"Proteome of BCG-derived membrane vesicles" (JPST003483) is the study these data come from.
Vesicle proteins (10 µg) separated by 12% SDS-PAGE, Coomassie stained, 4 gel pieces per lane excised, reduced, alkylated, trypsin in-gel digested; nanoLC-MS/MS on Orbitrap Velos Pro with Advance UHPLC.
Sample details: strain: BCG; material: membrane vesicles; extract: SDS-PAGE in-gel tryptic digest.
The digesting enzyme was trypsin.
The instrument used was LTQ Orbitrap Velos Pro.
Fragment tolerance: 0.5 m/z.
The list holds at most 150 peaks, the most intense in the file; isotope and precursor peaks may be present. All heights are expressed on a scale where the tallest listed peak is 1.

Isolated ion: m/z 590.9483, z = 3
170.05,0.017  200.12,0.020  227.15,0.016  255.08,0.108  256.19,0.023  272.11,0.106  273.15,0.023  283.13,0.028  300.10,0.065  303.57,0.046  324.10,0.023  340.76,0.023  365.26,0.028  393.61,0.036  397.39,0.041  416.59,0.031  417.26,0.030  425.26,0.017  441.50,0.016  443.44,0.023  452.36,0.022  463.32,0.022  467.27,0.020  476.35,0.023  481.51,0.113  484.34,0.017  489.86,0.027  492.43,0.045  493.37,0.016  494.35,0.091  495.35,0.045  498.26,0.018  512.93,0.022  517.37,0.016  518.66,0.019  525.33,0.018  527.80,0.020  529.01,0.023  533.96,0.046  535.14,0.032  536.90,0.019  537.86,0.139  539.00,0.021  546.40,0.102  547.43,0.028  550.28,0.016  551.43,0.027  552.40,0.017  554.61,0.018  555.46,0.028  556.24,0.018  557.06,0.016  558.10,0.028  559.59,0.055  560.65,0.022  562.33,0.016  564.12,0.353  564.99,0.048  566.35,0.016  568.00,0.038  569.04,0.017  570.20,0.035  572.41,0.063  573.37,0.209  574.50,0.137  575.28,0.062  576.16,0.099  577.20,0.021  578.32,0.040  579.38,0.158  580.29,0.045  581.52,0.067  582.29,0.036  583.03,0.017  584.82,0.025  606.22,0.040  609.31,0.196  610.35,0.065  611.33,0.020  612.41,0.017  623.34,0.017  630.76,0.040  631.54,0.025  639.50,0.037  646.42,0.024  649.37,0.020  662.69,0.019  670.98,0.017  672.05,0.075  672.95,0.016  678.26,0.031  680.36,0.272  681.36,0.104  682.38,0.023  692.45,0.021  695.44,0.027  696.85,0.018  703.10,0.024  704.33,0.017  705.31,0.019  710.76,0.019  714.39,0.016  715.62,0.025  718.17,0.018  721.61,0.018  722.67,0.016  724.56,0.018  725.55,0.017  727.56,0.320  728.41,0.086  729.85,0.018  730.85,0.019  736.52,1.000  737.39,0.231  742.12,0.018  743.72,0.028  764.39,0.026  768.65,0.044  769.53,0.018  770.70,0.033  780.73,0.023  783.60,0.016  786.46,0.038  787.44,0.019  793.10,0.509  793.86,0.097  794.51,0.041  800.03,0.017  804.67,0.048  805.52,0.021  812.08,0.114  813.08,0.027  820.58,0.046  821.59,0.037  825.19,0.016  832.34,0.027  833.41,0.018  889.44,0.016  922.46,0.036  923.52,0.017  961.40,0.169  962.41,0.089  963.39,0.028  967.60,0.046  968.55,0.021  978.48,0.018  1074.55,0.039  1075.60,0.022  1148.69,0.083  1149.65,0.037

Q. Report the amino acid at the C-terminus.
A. K = lysine.

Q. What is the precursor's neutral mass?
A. By the relation M = (m/z − 1.00728) × 3, M is 1769.823 Da.

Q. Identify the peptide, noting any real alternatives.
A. WLEH(cam)PEELADEFAK (fairly confident)

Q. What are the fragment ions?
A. 272.11 = a2, 300.10 = b2, 365.26 = y3, 494.35 = y4, 546.40 = b8²⁺, 609.31 = y5, 610.35 = y5 13C, 680.36 = y6, 681.36 = y6 13C, 727.56 = y12-H2O²⁺, 736.52 = y12²⁺, 793.10 = y13²⁺, 922.46 = y8, 923.52 = y8 13C, 1148.69 = y10, 1149.65 = y10 13C

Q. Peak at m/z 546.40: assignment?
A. That's b8²⁺ at m/z 546.40, in other words the first 8 residues (WLEHPEEL), charge 2+.

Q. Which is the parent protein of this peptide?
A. Catalase-peroxidase (katG, P9WIE5), residues 397 to 410.

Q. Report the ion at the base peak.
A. The peak at m/z 736.52 is y12²⁺: the last 12 residues (EHPEELADEFAK), charge 2+.